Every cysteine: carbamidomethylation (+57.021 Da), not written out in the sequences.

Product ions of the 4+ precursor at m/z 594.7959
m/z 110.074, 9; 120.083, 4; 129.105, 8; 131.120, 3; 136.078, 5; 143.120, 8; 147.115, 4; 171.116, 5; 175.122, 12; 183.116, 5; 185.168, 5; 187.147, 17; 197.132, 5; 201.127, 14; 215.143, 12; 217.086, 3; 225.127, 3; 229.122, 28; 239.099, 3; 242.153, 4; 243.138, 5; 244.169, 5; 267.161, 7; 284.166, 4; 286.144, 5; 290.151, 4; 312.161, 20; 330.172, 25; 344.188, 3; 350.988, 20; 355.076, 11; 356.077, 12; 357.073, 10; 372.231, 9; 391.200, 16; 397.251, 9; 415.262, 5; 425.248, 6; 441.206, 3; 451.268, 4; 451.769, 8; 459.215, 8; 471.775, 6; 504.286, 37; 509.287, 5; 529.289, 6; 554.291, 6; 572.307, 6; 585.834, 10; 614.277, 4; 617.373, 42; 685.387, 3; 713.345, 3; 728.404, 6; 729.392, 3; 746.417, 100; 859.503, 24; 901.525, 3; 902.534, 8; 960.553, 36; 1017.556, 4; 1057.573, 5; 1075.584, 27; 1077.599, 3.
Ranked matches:
  RDYFEEYGKIDTIEIITDR | confident, 99%
Mods: none
Elemental formula: C106H162N26O36
Intensity explained: 69%
Bond coverage: 9 of 18
Source protein: Heterogeneous nuclear ribonucleoproteins A2/B1 (HNRNPA2B1, P22626)
Annotation:
120.08,imm(F)
136.08,imm(Y)
175.12,y1
187.15,int TI-CO
197.13,int TI-H2O
201.13,int ID-CO
215.14,int TI
217.09,int DT
225.13,int IE-H2O
229.12,int ID
243.14,int IE
290.15,y2
312.16,int IDT-H2O
330.17,int IDT
344.19,int TIE
391.20,y3
459.22,int DTIE
471.78,y8-H2O 2+
504.29,y4
529.29,y9-H2O 2+
585.83,y10-H2O 2+
617.37,y5
728.40,y6-H2O
729.39,y6-NH3
746.42,y6
859.50,y7
960.55,y8
1057.57,y9-H2O
1075.58,y9

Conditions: The sample under study is from Homo sapiens. Method used for fragmentation: HCD.